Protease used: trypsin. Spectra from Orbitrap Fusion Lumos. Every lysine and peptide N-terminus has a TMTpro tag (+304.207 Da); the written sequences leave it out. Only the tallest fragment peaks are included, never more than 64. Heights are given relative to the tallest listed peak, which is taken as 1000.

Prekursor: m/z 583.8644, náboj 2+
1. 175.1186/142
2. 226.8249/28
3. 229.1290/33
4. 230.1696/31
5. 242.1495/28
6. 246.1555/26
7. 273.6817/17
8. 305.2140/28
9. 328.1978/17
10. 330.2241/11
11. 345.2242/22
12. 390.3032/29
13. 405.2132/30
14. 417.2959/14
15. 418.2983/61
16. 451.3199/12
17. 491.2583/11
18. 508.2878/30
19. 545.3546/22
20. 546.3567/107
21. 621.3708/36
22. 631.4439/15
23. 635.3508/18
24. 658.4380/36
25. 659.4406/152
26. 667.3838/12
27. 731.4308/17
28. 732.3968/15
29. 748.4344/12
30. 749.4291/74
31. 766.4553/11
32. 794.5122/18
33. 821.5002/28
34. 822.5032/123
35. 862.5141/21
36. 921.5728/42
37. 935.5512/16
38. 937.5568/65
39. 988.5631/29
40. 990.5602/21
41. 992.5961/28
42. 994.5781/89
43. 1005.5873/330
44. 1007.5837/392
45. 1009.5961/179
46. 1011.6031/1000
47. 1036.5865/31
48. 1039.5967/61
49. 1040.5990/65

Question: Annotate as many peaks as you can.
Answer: {"y1 +R": 175.12, "y2 +A": 246.16, "y3 +V": 345.22, "y4 +Y": 508.29, "y5 +L": 621.37, "y6 +Q": 749.43, "b1 +I": 418.30, "b2 +Q": 546.36, "b3 +L": 659.44, "b4 +Y": 822.50, "b5 +V": 921.57, "y2-NH3": 229.13, "y3-NH3": 328.20, "y4-NH3": 491.26, "y6-NH3": 732.40, "a1": 390.30, "a3": 631.44, "a4": 794.51, "int(QLY)": 405.21, "whole tag": 305.21}

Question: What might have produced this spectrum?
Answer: IQLYVAR, near certain

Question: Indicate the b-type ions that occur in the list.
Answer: b1, b2, b3, b4 and b5.

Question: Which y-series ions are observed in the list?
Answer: y1, y2, y3, y4, y5 and y6.

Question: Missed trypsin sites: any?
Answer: No missed cleavages.